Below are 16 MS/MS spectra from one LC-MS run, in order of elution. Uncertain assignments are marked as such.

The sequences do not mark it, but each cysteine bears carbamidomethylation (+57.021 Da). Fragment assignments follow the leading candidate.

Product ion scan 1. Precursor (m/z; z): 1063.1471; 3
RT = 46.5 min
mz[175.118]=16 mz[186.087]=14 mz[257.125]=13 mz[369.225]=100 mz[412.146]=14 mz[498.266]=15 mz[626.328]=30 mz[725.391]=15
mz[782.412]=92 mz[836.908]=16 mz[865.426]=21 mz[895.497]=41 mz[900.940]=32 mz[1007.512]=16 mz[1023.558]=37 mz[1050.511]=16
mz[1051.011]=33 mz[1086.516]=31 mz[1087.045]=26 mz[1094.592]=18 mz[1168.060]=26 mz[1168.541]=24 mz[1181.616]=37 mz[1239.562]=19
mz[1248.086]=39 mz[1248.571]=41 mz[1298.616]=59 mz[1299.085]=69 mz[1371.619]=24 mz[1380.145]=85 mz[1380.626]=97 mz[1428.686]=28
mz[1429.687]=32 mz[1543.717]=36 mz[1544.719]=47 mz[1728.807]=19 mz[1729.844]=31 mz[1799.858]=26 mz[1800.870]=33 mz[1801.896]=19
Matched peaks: none made
Best hit: none found

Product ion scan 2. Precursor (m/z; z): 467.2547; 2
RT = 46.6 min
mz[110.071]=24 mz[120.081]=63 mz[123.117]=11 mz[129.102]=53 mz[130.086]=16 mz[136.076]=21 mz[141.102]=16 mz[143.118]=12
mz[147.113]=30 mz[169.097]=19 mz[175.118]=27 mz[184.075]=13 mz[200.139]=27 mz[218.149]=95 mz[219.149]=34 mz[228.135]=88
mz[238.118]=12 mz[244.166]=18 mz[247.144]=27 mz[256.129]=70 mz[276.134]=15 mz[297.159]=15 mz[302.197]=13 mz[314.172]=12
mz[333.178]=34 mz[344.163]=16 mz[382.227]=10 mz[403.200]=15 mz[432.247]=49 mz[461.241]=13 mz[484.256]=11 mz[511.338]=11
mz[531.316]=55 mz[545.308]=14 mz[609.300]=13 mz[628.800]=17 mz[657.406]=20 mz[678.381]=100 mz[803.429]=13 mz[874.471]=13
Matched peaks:
| m/z | ion |
|---|---|
| 147.11 | y1 +K |
| 218.15 | y2 +A |
| 333.18 | y3 +D |
| 432.25 | y4 +V |
| 531.32 | y5 +V |
| 678.38 | y6 +F |
| 256.13 | b3 +SS[Dehydrated]V |
| 403.20 | b4 +F |
| 129.10 | y1-H2O |
| 130.09 | y1-NH3 |
| 200.14 | y2-H2O |
| 238.12 | b3-H2O |
| 484.26 | b5-H2O |
| 228.14 | a3 |
| 141.10 | S[Dehydrated]V-CO internal |
| 169.10 | S[Dehydrated]V internal |
| 219.15 | VF-CO internal |
| 247.14 | VF internal |
| 314.17 | VVD internal |
| 461.24 | FVVD internal |
| 120.08 | immonium F |
Best hit: SS[Dehydrated]VFVVDAK
P(correct): 0.45
Alternative assignments: S[Dehydrated]SVFVVDAK, probability 0.45
The doubt is over which residue is modified.

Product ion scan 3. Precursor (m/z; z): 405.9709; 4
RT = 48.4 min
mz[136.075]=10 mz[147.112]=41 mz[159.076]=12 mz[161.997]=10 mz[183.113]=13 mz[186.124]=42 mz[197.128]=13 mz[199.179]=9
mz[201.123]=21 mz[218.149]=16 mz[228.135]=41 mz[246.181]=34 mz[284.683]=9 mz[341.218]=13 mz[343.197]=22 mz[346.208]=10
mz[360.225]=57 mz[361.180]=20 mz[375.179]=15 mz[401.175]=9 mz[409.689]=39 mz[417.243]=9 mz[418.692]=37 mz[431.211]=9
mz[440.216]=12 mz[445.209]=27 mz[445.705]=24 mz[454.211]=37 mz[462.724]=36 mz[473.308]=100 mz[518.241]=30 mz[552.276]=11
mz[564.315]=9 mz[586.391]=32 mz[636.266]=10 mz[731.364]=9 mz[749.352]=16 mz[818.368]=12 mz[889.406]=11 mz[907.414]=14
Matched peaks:
| m/z | ion |
|---|---|
| 147.11 | y1 +K |
| 246.18 | y2 +V |
| 360.23 | y3 +N |
| 473.31 | y4 +L |
| 586.39 | y5 +I |
| 636.27 | b5 |
| 749.35 | b6 +L |
| 375.18 | b6^2 |
| 418.69 | b7^2 +S |
| 907.41 | b8 +A |
| 454.21 | b8^2 |
| 518.24 | b9^2 +Q |
| 343.20 | y3-NH3 |
| 818.37 | b7-H2O |
| 409.69 | b7-H2O^2 |
| 889.41 | b8-H2O |
| 445.21 | b8-H2O^2 |
| 159.08 | SA internal |
| 183.11 | LS-H2O internal |
| 201.12 | LS internal |
| 228.14 | LN internal |
| 341.22 | ILN internal |
Best hit: NW[Trp->Kynurenin]HHGLSAQILNVK
P(correct): 0.80

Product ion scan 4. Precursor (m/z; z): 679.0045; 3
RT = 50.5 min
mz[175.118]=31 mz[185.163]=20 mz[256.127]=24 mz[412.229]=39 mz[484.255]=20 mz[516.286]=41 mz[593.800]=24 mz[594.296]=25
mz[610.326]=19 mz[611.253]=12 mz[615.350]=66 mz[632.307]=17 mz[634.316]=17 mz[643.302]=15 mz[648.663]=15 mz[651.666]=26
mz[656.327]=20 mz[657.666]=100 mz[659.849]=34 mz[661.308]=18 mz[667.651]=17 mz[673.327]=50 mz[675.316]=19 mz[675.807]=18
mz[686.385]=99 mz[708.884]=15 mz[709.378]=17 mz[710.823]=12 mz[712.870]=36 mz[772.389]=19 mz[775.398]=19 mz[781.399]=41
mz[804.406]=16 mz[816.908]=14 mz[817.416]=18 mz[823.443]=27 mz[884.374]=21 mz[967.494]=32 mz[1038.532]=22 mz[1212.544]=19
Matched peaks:
| m/z | ion |
|---|---|
| 175.12 | y1 +R |
| 516.29 | y5 |
| 615.35 | y6 +V |
| 686.39 | y7 +A |
| 823.44 | y8 +H |
| 412.23 | y8^2 |
| 967.49 | y10 +GS |
| 484.26 | y10^2 |
| 1038.53 | y11 +A |
| 656.33 | y13^2 +CI |
| 712.87 | y14^2 +L |
| 781.40 | y15^2 +H |
| 816.91 | y16^2 +A |
| 256.13 | b2 +[Formyl]-IN |
| 611.25 | b5 +M[Oxidation]AH |
| 884.37 | b7 +LC |
| 1212.54 | b11 |
| 675.32 | b12^2 +H |
| 710.82 | b13^2 +A |
| 772.39 | y15-H2O^2 |
| 657.67 | p-CH4SO^3 |
| 673.33 | p-NH3^3 |
| 817.42 | y16^2+i |
Best hit: [Formyl]-INM[Oxidation]AHLCIAGSHAVNGVAR
P(correct): 0.80

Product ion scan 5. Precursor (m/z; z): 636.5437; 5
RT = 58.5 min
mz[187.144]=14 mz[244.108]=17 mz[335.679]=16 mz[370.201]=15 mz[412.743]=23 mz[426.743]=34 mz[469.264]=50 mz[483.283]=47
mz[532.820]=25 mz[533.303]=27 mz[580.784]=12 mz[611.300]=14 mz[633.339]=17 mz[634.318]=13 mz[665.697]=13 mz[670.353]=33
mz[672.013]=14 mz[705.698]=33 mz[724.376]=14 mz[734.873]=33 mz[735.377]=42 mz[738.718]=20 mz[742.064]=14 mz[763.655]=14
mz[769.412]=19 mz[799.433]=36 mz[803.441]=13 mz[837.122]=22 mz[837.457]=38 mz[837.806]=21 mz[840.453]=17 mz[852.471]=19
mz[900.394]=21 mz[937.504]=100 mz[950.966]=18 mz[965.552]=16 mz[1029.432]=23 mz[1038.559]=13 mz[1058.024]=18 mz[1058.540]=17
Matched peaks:
| m/z | ion |
|---|---|
| 533.30 | y5 |
| 670.35 | y6 +H |
| 335.68 | y6^2 |
| 769.41 | y7 +V |
| 840.45 | y8 +A |
| 937.50 | y9 +P |
| 469.26 | y9^2 |
| 1038.56 | y10 +T |
| 734.87 | y14^2 |
| 950.97 | y18^2 |
| 634.32 | y18^3 |
| 672.01 | y19^3 +L |
| 1058.02 | y20^2 +T |
| 705.70 | y20^3 |
| 738.72 | y21^3 +V |
| 370.20 | b6^2 |
| 852.47 | b7 +L |
| 426.74 | b7^2 |
| 965.55 | b8 +L |
| 483.28 | b8^2 |
| 532.82 | b9^2 +V |
| 837.12 | b23^3 |
| 735.38 | y14^2+i |
| 837.46 | b23^3+i |
Best hit: KLLSHCLLVTLASHHPADFTPAVHASLDK
P(correct): 0.90

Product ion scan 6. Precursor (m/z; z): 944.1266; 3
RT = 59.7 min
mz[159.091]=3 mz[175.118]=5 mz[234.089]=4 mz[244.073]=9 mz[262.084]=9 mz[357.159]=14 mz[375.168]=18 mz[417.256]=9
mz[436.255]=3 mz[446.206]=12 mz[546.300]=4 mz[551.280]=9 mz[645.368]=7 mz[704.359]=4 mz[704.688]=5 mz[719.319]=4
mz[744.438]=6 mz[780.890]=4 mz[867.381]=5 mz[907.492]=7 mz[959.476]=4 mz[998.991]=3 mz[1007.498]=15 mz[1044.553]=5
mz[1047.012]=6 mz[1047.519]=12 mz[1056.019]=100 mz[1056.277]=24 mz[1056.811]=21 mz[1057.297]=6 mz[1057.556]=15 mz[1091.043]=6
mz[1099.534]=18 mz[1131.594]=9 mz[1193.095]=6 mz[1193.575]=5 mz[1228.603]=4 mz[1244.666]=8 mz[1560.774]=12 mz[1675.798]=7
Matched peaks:
| m/z | ion |
|---|---|
| 175.12 | y1 +R |
| 417.26 | y2 +K[GG] |
| 546.30 | y3 +E |
| 645.37 | y4 +V |
| 744.44 | y5 +V |
| 907.49 | y6 +Y |
| 1044.55 | y7 +H |
| 1131.59 | y8 +S |
| 1244.67 | y9 +I |
| 1560.77 | y13 |
| 780.89 | y13^2 |
| 1675.80 | y14 +D |
| 1007.50 | y17^2 +PLQ |
| 1056.02 | y18^2 +P |
| 1099.53 | y19^2 +S |
| 262.08 | b2 +CT |
| 375.17 | b3 +L |
| 446.21 | b4 +A |
| 719.32 | b6 +WS |
| 998.99 | y17-NH3^2 |
| 1047.01 | y18-H2O^2 |
| 1047.52 | y18-NH3^2 |
| 1091.04 | y19-NH3^2 |
| 244.07 | b2-H2O |
| 357.16 | b3-H2O |
| 234.09 | a2 |
| 436.26 | PPLQ internal |
| 551.28 | PPLQD internal |
| 159.09 | immonium W |
Best hit: CTLAWSPPLQDGGSDISHYVVEK[GG]R isolated at M+1
P(correct): 0.99

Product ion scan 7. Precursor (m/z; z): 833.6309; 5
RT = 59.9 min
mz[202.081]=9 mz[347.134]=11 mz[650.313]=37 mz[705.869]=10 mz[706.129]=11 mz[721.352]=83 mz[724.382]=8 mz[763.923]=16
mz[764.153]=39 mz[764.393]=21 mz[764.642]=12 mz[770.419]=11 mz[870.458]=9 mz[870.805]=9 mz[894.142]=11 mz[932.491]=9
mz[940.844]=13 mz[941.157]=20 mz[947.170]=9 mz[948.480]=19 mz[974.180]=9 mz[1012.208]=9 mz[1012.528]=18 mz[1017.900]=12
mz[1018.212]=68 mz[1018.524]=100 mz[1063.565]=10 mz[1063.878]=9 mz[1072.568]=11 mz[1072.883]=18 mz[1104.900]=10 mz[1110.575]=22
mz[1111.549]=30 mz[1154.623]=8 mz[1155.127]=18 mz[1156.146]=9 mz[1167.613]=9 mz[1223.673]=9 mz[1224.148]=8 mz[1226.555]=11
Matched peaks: none made
Best hit: none found

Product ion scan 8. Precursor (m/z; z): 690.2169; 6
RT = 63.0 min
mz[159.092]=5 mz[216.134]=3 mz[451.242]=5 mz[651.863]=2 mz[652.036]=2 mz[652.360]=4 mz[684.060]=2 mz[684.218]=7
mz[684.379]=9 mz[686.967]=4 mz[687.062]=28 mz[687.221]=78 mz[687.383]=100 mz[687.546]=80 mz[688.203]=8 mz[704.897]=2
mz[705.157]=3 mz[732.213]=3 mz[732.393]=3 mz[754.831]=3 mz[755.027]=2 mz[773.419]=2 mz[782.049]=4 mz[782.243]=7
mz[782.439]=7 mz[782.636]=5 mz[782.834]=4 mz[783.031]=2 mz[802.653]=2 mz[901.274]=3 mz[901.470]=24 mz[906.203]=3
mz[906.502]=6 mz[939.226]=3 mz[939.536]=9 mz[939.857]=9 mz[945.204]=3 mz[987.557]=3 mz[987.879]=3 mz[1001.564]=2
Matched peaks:
| m/z | ion |
|---|---|
| 901.47 | y8 |
| 451.24 | y8^2 |
| 939.86 | y25^3 |
| 651.86 | y35^6 |
| 945.20 | b26^3 |
| 687.06 | p-H2O^6 |
| 687.22 | p-NH3^6 |
| 159.09 | immonium W |
| 652.04 | y35^6+i |
| 687.38 | p-NH3^6+i |
| 687.55 | p-NH3^6+2i |
Best hit: QTHIVRAGVSIRLFIAYQGRPTPTAVWSKPDSNLSIR isolated at M+1
P(correct): 0.55

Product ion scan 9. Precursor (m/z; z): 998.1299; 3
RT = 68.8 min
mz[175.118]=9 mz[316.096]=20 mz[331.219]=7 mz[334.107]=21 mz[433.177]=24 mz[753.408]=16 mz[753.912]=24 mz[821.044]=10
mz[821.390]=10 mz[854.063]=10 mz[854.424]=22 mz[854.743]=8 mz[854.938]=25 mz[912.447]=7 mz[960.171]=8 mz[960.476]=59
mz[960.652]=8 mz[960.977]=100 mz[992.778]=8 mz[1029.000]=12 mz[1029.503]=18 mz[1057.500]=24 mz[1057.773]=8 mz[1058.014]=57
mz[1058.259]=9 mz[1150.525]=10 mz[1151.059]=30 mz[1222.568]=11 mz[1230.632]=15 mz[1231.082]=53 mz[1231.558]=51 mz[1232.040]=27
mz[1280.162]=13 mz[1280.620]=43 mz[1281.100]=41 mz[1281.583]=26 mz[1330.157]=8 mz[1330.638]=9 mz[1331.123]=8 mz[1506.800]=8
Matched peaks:
| m/z | ion |
|---|---|
| 175.12 | y1 +R |
| 331.22 | y2 +R |
| 1506.80 | y13 |
| 753.91 | y13^2 |
| 854.94 | y15^2 +SD |
| 912.45 | y16^2 +D |
| 960.98 | y17^2 +P |
| 1029.50 | y18^2 +H |
| 1058.01 | y19^2 +G |
| 1151.06 | y20^2 +W |
| 1231.08 | y21^2 +C |
| 1280.62 | y22^2 +V |
| 1330.16 | y23^2 +V |
| 334.11 | b3 +DSM |
| 433.18 | b4 +V |
| 1222.57 | y21-NH3^2 |
| 316.10 | b3-H2O |
Best hit: DSMVVCWGHPDSDGGSEIIN[Deamidated]YIVERR
P(correct): 0.70

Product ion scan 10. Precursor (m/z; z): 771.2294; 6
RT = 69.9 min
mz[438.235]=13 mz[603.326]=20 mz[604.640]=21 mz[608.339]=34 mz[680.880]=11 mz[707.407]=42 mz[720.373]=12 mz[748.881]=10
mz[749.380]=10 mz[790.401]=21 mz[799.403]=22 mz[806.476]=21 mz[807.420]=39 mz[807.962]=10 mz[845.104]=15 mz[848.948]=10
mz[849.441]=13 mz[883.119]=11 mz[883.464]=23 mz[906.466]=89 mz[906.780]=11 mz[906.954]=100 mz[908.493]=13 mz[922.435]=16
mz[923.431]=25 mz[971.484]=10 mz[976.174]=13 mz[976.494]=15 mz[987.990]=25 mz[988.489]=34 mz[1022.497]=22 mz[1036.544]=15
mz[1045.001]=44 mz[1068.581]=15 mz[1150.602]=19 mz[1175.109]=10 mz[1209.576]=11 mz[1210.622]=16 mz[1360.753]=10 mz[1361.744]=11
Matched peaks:
| m/z | ion |
|---|---|
| 438.24 | y3 +YQK |
| 608.34 | y5 +GL |
| 707.41 | y6 +V |
| 806.48 | y7 +V |
| 1150.60 | y10 +NET |
| 1360.75 | y12 +PL |
| 680.88 | y12^2 |
| 1036.54 | y17-NH3^2 |
Best hit: QEAHFSLVHYAGTVDYNIMGWLEK[GG]NKDPLNETVVGLYQK isolated at M+1
P(correct): 0.30
Alternative assignments: QEAHFSLVHYAGTVDYNIMGWLEKNK[GG]DPLNETVVGLYQK isolated at M+1, probability 0.20
The doubt is over which residue is modified.

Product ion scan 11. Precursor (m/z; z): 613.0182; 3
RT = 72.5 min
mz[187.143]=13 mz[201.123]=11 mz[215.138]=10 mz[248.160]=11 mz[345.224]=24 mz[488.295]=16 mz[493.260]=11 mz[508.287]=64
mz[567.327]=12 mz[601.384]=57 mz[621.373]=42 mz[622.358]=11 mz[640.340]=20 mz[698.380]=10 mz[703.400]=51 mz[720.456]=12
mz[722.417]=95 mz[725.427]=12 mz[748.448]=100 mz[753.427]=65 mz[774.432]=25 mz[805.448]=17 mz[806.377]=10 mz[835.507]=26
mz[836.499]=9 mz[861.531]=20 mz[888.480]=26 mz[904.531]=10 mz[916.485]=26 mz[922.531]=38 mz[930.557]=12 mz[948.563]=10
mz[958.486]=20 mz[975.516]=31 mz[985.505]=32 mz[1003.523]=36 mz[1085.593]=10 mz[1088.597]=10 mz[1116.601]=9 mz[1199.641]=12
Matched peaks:
| m/z | ion |
|---|---|
| 248.16 | y2 +TK |
| 703.40 | y7 |
| 774.43 | y8 +A |
| 888.48 | y9 +N |
| 975.52 | y10 +S |
| 1088.60 | y11 +L |
| 488.30 | b4 |
| 601.38 | b5 +I |
| 748.45 | b6 +F |
| 861.53 | b7 +L |
| 948.56 | b8 +S |
| 567.33 | b10^2 +NA |
| 958.49 | y10-NH3 |
| 930.56 | b8-H2O |
| 1116.60 | b10-NH3 |
| 720.46 | a6 |
Best hit: RAIFIFLSNAGGDLITK isolated at M+1
P(correct): 0.99

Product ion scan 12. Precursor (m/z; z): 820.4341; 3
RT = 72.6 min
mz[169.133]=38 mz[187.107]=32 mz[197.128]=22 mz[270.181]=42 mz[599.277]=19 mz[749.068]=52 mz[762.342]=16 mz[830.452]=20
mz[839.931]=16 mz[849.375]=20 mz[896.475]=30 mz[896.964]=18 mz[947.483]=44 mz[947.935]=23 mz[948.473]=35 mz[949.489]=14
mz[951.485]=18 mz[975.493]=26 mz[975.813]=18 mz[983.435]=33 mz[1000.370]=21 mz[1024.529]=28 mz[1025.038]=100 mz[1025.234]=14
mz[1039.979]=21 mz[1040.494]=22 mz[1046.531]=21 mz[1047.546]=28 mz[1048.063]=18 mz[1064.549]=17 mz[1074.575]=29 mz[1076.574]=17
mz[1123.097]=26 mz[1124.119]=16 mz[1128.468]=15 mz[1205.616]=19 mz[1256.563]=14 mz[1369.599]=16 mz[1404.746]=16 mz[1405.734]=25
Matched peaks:
| m/z | ion |
|---|---|
| 948.47 | y8 |
| 1076.57 | y9 +K |
| 1205.62 | y10 +E |
| 1405.73 | y12 +TV |
| 839.93 | y14^2 +CI |
| 896.48 | y15^2 +I |
| 1025.04 | y18^2 +GSI |
| 1074.58 | y19^2 +V |
| 1123.10 | y20^2 +P |
| 749.07 | y20^3 |
| 187.11 | a2 |
Best hit: DVPVGSIICITVEKPQ[Deamidated]DIEAFK
P(correct): 0.80

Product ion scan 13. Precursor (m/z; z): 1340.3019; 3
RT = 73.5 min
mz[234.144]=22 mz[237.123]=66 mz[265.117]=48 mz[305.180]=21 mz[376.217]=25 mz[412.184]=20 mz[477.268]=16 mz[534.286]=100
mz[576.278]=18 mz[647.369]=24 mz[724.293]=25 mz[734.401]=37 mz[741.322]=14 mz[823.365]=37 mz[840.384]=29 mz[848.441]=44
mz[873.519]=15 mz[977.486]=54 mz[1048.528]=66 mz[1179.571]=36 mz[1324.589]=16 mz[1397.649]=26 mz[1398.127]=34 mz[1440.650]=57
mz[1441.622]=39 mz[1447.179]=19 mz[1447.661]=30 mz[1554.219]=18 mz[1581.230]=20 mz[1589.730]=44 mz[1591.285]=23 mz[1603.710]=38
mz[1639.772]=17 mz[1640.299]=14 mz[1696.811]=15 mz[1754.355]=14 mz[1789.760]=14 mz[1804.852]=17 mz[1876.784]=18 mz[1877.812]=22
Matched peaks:
| m/z | ion |
|---|---|
| 234.14 | y2 +SK |
| 305.18 | y3 +A |
| 376.22 | y4 +A |
| 477.27 | y5 +T |
| 534.29 | y6 +G |
| 647.37 | y7 +I |
| 734.40 | y8 +S |
| 848.44 | y9 +N |
| 977.49 | y10 +E |
| 1048.53 | y11 +A |
| 1179.57 | y12 +M |
| 1440.65 | y14 +TC |
| 1603.71 | y15 +Y |
| 1789.76 | y17 +GE |
| 1876.78 | y18 +S |
| 1397.65 | y26^2 |
| 1447.18 | y27^2 +V |
| 1554.22 | y29^2 +TL |
| 1589.73 | y30^2 +A |
| 265.12 | b2 +TY |
| 412.18 | b3 +F |
| 741.32 | b6 +TNN |
| 840.38 | b7 +V |
| 1581.23 | y30-NH3^2 |
| 724.29 | b6-NH3 |
| 823.37 | b7-NH3 |
| 237.12 | a2 |
Best hit: TYFTNNVATLVFNKVSINDSGEYTCMAENSIGTAASK isolated at M+1
P(correct): 0.55
Alternative assignments: TYFTNNVATLVFN[Deamidated]KVSINDSGEYTCMAENSIGTAASK, probability 0.20; TYFTNNVATLVFNKVSIN[Deamidated]DSGEYTCMAENSIGTAASK, probability 0.20
Either deamidation, or the instrument picked a heavier isotope.

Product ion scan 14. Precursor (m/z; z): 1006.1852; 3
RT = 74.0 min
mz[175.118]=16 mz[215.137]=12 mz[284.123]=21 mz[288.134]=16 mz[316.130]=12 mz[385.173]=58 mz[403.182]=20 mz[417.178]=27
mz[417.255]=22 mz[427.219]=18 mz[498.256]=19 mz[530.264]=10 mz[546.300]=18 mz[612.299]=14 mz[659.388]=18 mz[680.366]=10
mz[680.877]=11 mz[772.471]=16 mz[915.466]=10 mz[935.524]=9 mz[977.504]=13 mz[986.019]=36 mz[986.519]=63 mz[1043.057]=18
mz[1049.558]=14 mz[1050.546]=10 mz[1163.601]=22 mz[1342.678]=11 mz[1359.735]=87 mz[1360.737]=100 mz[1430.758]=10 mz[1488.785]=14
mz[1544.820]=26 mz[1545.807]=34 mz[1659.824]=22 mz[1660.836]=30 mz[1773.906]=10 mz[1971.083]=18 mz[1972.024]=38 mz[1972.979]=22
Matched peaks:
| m/z | ion |
|---|---|
| 175.12 | y1 +R |
| 417.26 | y2 +K[GG] |
| 546.30 | y3 +E |
| 659.39 | y4 +I |
| 772.47 | y5 +I |
| 935.52 | y6 +Y |
| 1049.56 | y7 +N |
| 1163.60 | y8 +N |
| 1359.74 | y10 +PV |
| 680.37 | y10^2 |
| 1430.76 | y11 +A |
| 1544.82 | y13 +GG |
| 1659.82 | y14 +D |
| 986.02 | y17^2 +PTI |
| 403.18 | b4 |
| 977.50 | y17-NH3^2 |
| 284.12 | b3-H2O |
| 385.17 | b4-H2O |
| 498.26 | b5-H2O |
| 215.14 | TI internal |
| 288.13 | TW internal |
| 316.13 | WE internal |
| 417.18 | TWE internal |
| 427.22 | PTID internal |
| 986.52 | y17^2+i |
| 1360.74 | y10+i |
| 1660.84 | y14+i |
Best hit: DSVTITWEIPTIDGGAPVNNYIIEK[GG]R isolated at M+1
P(correct): 0.99

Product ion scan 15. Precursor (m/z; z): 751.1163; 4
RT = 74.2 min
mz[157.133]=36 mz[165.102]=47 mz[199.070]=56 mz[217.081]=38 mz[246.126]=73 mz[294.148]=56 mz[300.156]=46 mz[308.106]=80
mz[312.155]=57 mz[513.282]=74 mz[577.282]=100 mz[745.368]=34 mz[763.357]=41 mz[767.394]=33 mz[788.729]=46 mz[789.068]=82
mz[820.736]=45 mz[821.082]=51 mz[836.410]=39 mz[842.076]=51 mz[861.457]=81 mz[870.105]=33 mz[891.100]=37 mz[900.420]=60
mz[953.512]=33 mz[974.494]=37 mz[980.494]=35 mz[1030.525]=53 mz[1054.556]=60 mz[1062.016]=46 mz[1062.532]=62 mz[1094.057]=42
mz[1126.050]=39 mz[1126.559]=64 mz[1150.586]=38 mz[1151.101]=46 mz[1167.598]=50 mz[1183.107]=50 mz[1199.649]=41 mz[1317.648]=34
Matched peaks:
| m/z | ion |
|---|---|
| 294.15 | y2 +M[Oxidation]K |
| 577.28 | y4 +PW |
| 763.36 | y5 +W |
| 900.42 | y6 +H |
| 980.49 | y15^2 |
| 1062.02 | y16^2 +Y |
| 1126.05 | y17^2 +Q |
| 788.73 | y18^3 +I |
| 842.08 | y19^3 +C |
| 891.10 | y20^3 +F |
| 217.08 | b2 +ES |
| 513.28 | y4-CH4SO |
| 1094.06 | y17-CH4SO^2 |
| 199.07 | b2-H2O |
| 312.16 | b3-H2O |
| 789.07 | y18^3+i |
| 1126.56 | y17^2+i |
Best hit: ESIFCIQYNVRAFMNVKHWPWM[Oxidation]K isolated at M+1
P(correct): 0.85

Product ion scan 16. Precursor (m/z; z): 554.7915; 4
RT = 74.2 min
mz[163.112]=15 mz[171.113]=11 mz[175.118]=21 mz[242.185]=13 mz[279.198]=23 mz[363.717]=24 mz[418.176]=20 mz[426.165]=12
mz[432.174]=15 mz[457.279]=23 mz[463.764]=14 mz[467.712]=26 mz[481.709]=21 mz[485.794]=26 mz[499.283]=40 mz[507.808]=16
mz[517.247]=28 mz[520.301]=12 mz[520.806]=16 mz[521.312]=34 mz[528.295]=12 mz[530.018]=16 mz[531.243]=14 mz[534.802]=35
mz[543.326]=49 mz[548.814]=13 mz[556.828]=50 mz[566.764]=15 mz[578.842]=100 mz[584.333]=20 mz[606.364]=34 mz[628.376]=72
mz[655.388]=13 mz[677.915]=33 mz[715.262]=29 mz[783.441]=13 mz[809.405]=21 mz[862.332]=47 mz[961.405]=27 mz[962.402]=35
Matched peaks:
| m/z | ion |
|---|---|
| 175.12 | y1 +R |
| 279.20 | y4^2 +IIR |
| 457.28 | y7^2 +LQD |
| 507.81 | y8^2 +T |
| 543.33 | y9^2 +A |
| 578.84 | y10^2 +A |
| 628.38 | y11^2 +V |
| 677.92 | y12^2 +V |
| 242.19 | b2 +LK |
| 715.26 | b5 +QE[Cation:Fe]Y |
| 862.33 | b6 +F |
| 961.41 | b7 +V |
| 655.39 | y5-NH3 |
| 783.44 | y6-NH3 |
| 534.80 | y9-NH3^2 |
| 171.11 | VA internal |
Best hit: LKQEYFVVAATLQDIIRR plus an iron(III) ion in place of three protons (+52.911 Da), site not determined
P(correct): 0.90

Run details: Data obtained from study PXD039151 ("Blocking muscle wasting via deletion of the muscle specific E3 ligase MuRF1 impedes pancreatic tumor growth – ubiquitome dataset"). Species: Mus musculus. The study asks whether the muscle-specific E3 ubiquitin ligase MuRF1 is required for muscle wasting caused by pancreatic cancer. Wild-type and MuRF1 knockout mice received orthotopic KPC pancreatic tumor cells or saline (sham), and tibialis anterior muscles were collected over tumor progression. This dataset covers the ubiquitinome, measured on pooled muscle samples per group. Tibialis anterior muscles pooled per group (3-6 mice), proteins extracted and trypsin digested, diGly (K-ε-GG) peptides enriched with the PTMScan Ubiquitin Remnant Motif kit, LC-MS/MS on Orbitrap Fusion Lumos. The sample: material: tibialis anterior muscle (pooled); extract: diGly (K-ε-GG) ubiquitin remnant peptide enrichment. The proteins had been digested by trypsin. Mass spectrometer: Orbitrap Fusion Lumos. Fragmentation method: HCD.